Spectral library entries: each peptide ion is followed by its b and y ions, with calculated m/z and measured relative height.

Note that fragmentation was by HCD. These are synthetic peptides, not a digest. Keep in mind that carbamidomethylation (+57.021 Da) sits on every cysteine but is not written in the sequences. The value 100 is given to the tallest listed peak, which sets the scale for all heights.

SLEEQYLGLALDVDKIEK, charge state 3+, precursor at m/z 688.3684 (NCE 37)
147.113 52 y1
201.123 100 b2
276.155 16 y2
330.166 10 b3
389.239 9 y3
459.209 9 b4
517.334 29 y4
600.845 14 y11 2+
632.361 28 y5
657.387 10 y12 2+
731.430 24 y6
846.457 35 y7
959.541 34 y8
1030.578 35 y9
1143.662 10 y10
1200.683 48 y11
1313.767 10 y12

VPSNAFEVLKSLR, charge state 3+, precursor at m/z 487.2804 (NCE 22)
175.119 1 y1
197.128 18 b2
252.169 2 y4 2+
284.160 2 b3
288.203 1 y2
308.711 2 y5 2+
358.245 6 y6 2+
375.235 5 y3
398.203 1 b4
422.766 1 y7 2+
469.241 1 b5
496.300 6 y8 2+
503.330 7 y4
531.819 7 y9 2+
588.840 13 y10 2+
616.309 1 b6
616.414 3 y5
632.356 88 y11 2+
680.883 100 y12 2+
715.482 1 y6
745.352 4 b7
844.420 2 b8
957.504 1 b9
991.594 1 y8

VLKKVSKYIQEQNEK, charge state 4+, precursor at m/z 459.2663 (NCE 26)
147.113 9 y1
213.160 12 b2
235.178 1 b4 2+
259.632 2 y4 2+
276.155 4 y2
284.713 3 b5 2+
324.153 1 y5 2+
341.255 1 b3
353.902 2 b9 3+
388.183 2 y6 2+
390.198 21 y3
392.276 1 b7 2+
396.589 7 b10 3+
439.603 11 b11 3+
455.905 2 y11 3+
469.350 5 b4
473.808 5 b8 2+
482.289 5 b12 3+
498.603 3 y12 3+
518.257 23 y4
520.303 3 b13 3+
530.350 8 b9 2+
541.302 61 y13 3+
563.317 3 b14 3+
568.418 2 b5
578.996 100 y14 3+
590.304 2 y9 2+
594.379 10 b10 2+
633.820 14 y10 2+
647.299 34 y5
658.900 8 b11 2+
683.354 9 y11 2+
722.930 3 b12 2+
747.402 18 y12 2+
775.358 5 y6
779.951 3 b13 2+
888.442 1 y7

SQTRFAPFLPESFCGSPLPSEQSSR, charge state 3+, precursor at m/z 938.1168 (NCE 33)
175.119 13 y1
262.151 4 y2
349.183 9 y3
394.706 6 b7 2+
395.688 14 y7 2+
468.240 6 b8 2+
473.247 5 b4
477.242 14 y4
500.757 5 y9 2+
524.782 6 b9 2+
606.284 7 y5
620.315 8 b5
691.352 21 b6
693.316 11 y6
790.369 99 y7
903.453 5 y8
935.473 32 b8
1000.506 100 y9
1048.557 91 b9
1087.538 14 y10
1144.559 36 y11
1274.653 8 b11
1304.590 29 y12
1361.685 4 b12
1451.658 7 y13
1508.753 6 b13
1538.690 6 y14

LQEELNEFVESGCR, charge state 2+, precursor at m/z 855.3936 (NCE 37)
175.119 45 y1
242.150 91 b2
371.193 37 b3
392.171 18 y3
479.203 94 y4
500.235 12 b4
608.246 58 y5
707.314 55 y6
854.383 96 y7
983.425 57 y8
1097.468 100 y9
1210.552 63 y10
1339.595 36 y11
1468.637 66 y12

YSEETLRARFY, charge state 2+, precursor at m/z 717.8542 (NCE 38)
182.081 13 y1
251.103 16 b2
329.150 7 y2
413.240 5 y6 2+
463.764 12 y7 2+
485.251 6 y3
528.285 14 y8 2+
553.783 18 b9 2+
556.288 15 y4
627.317 7 b10 2+
636.323 100 y10 2+
879.421 7 b7

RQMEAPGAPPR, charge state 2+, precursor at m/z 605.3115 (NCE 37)
175.119 60 y1
285.167 6 b2
369.224 23 y3
421.203 6 b8 2+
440.262 8 y4
545.250 26 b4
594.336 50 y6
616.287 31 b5
665.373 49 y7
770.361 34 b7
794.416 17 y8
841.398 100 b8
925.456 44 y9
1035.504 10 b10
1053.515 36 y10

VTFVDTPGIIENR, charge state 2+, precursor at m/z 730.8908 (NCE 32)
175.119 3 y1
201.123 12 b2
289.162 12 y2
348.192 14 b3
351.201 1 y6 2+
399.727 6 y7 2+
418.204 7 y3
447.260 3 b4
450.251 2 y8 2+
531.289 13 y4
562.287 3 b5
644.373 3 y5
663.335 2 b6
701.394 9 y6
798.447 100 y7
899.495 41 y8
1014.521 69 y9
1113.590 28 y10
1260.658 15 y11
1361.706 2 y12

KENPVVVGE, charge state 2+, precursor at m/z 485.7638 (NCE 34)
148.060 56 y1
205.082 100 y2
235.124 1 b4 2+
258.145 3 b2
284.658 9 b5 2+
304.150 16 y3
334.192 3 b6 2+
372.188 16 b3
383.727 1 b7 2+
403.219 2 y4
469.241 8 b4
568.309 21 b5
599.340 1 y6
667.377 44 b6
766.446 12 b7
823.467 3 b8

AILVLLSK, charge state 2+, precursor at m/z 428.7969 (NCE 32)
147.113 7 y1
185.128 43 b2
234.145 38 y2
298.213 9 b3
336.736 1 y6 2+
347.229 33 y3
397.281 2 b4
460.313 45 y4
559.381 38 y5
672.465 100 y6
785.549 2 y7

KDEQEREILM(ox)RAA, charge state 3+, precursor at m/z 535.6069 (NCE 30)
244.129 4 b2
373.172 2 b3
393.691 2 b6 2+
458.212 2 b7 2+
464.229 3 y4
488.274 6 y8 2+
514.754 3 b8 2+
552.795 4 y9 2+
571.296 3 b9 2+
577.313 5 y5
616.824 8 y10 2+
644.814 3 b10 2+
681.346 27 y11 2+
690.397 2 y6
738.859 100 y12 2+
819.439 2 y7